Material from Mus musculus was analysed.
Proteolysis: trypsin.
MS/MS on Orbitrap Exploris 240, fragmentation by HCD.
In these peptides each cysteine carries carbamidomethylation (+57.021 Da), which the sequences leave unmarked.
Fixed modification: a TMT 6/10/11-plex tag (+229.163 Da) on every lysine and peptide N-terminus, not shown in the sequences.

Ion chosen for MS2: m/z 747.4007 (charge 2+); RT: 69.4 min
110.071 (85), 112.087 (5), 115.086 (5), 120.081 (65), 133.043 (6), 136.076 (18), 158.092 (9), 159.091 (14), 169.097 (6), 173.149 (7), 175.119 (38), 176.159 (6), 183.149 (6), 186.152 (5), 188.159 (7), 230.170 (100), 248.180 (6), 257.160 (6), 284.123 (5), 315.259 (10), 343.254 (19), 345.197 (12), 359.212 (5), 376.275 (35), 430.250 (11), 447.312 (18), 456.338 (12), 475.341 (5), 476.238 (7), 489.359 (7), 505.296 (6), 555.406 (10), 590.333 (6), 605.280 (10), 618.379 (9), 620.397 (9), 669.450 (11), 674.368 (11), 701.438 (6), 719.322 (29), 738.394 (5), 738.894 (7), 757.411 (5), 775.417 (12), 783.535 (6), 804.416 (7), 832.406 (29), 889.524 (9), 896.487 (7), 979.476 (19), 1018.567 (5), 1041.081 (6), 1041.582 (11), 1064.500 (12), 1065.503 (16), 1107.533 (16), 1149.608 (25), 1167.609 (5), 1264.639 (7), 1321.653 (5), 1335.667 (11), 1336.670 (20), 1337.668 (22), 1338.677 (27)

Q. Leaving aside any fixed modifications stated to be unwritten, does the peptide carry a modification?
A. The answer is no.

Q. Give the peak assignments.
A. 175.119 y1; 889.524 y7; 1018.567 y8; 1149.608 y9; 345.197 b1; 476.238 b2; 605.280 b3; 719.322 b4; 832.406 b5; 979.476 b6; 1107.533 b7; 158.092 y1-17; 257.160 y2-17; 804.416 a5; 738.394 prec-18^2; 738.894 prec-17^2; 112.087 imm R-17; 120.081 imm F; 230.170 cleaved tag

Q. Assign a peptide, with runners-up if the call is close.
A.
- DMENLFQLVR	99%

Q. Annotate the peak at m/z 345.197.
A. Identity of m/z 345.197: b1 - the first residue (D), charge 1+.

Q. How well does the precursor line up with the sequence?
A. Since the calculated m/z is 747.4028, the error works out to -2.8 ppm.

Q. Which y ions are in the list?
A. y1, y7, y8 and y9.

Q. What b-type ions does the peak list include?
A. b1, b2, b3, b4, b5, b6 and b7.